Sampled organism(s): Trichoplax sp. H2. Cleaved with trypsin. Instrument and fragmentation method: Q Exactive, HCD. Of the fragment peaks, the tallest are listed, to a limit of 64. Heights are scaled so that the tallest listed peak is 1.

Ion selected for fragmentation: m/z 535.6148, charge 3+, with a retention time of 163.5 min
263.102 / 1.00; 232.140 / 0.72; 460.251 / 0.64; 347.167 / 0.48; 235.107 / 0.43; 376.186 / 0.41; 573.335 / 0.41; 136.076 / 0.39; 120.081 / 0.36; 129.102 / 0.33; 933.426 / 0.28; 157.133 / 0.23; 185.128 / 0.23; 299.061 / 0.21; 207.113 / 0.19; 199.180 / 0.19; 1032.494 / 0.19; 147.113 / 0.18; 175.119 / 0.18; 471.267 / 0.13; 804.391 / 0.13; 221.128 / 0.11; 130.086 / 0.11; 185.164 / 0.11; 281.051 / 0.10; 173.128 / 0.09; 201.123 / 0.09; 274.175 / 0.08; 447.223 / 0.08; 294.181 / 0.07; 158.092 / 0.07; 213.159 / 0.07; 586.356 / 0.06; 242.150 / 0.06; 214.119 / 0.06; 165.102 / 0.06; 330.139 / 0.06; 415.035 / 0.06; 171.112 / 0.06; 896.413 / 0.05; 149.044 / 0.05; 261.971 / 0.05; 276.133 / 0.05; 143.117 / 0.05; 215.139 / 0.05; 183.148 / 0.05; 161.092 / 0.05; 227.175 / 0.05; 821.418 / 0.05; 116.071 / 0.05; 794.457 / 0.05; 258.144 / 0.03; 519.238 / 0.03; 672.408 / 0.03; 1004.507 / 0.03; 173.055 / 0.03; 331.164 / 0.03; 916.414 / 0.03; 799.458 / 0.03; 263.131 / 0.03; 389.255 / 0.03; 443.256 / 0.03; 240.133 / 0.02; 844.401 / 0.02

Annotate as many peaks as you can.
175.12 y_1 +R, 232.14 y_2 +G, 347.17 y_3 +N[Deamidated], 460.25 y_4 +I, 573.34 y_5 +I, 672.41 y_6 +V, 389.26 b_3 +KFL, 804.39 b_7, 933.43 b_8 +E, 1032.49 b_9 +V, 158.09 y_1-NH3, 330.14 y_3-NH3, 1004.51 a_9, 120.08 F immonium

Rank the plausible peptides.
- KFLQDGDEVIIN[Deamidated]GR (99%)